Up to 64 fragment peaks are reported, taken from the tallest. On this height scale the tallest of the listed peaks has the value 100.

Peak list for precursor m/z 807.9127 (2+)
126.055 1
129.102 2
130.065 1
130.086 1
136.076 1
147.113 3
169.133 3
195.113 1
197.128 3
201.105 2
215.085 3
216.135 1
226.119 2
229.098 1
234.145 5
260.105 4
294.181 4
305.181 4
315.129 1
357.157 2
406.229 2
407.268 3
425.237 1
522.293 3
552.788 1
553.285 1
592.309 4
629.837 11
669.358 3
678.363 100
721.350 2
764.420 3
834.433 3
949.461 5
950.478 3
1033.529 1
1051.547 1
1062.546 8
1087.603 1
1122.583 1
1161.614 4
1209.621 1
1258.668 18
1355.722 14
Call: GAMPPVLDLEWTASK
Chance of being right: 99%
Modified residues: none
Chemical formula: C73H115N17O22S
Calculated monoisotopic mass: 1613.8123 Da
Matched intensity: 90%
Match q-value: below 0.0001
Measured neutral mass: 1613.811 Da
Order not fixed by the main ion series: G1-M3
Identified fragments:
129.102	y1-18
130.086	y1-17
147.113	y1
169.133	internal PV-28
195.113	internal PP
197.128	internal PV
201.105	internal MP-28
216.135	y2-18
229.098	internal MP
234.145	y2
260.105	b3
294.181	internal PPV
305.181	y3
357.157	b4
406.229	y4
407.268	internal PPVL
425.237	internal PVLD
522.293	internal PPVLD
553.285	b6
592.309	y5
629.837	y11(2+)
669.358	y12-18(2+)
678.363	y12(2+)
721.350	y6
834.433	y7
949.461	y8
1062.546	y9
1161.614	y10
1258.668	y11
1355.722	y12

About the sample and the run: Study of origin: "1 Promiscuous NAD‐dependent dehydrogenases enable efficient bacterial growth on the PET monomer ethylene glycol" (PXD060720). Sample species: Paracoccus denitrificans SD1. Cell pellets lysed in detergent with heat and sonication, reduced (TCEP), alkylated (iodoacetamide), SP3 cleanup and tryptic digest, C18 desalting; nanoLC C18 reversed-phase, Orbitrap, data-independent acquisition. Experimental condition: material: cells. Digested with trypsin. The measurements used Orbitrap Exploris 480 as the mass spectrometer and HCD for fragmentation.